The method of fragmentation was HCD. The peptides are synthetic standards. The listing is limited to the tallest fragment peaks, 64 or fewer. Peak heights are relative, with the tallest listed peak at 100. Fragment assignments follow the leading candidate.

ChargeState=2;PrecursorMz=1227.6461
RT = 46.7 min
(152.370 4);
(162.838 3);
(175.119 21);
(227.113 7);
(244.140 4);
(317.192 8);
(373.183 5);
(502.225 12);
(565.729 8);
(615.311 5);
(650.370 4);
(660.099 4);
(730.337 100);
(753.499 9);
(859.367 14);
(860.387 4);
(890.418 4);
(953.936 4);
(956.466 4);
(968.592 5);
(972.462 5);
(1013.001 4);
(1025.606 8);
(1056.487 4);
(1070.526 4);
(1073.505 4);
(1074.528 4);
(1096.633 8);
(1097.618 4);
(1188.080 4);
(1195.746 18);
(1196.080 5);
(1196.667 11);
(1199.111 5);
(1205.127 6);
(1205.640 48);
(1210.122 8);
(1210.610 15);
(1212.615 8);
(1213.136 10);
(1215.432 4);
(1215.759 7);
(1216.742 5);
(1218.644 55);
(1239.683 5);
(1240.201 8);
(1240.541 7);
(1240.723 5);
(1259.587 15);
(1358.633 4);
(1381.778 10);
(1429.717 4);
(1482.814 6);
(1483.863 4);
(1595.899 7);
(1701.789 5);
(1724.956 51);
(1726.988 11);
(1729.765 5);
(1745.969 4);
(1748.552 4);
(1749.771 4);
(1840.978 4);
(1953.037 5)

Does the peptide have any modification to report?
No reportable modification.

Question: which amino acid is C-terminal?
Arginine (R)

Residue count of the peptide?
Residues: 24.

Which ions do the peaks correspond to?
175.119 = y1+ | 227.113 = b2-NH3+ | 244.140 = b2+ | 317.192 = y3+ | 373.183 = b3+ | 502.225 = b4+ | 615.311 = b5+ | 730.337 = b6+ | 753.499 = y7+ | 859.367 = b7+ | 956.466 = b19++ | 968.592 = y10+ | 972.462 = b8+ | 1013.001 = b20++ | 1025.606 = y11+ | 1056.487 = b9-NH3+ | 1073.505 = b9+ | 1096.633 = y12+ | 1218.644 = parent-H2O++ | 1259.587 = b11+ | 1358.633 = b12+ | 1381.778 = y15+ | 1482.814 = y16+ | 1595.899 = y17+ | 1701.789 = b17+ | 1724.956 = y18+ | 1953.037 = y20+

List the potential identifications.
SREELDELTGEVAGGGTPLLIAAR (confidence 99%)

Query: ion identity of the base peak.
The peak at m/z 730.337 is assigned to b6+, which represents the first 6 residues (SREELD), charge 1+.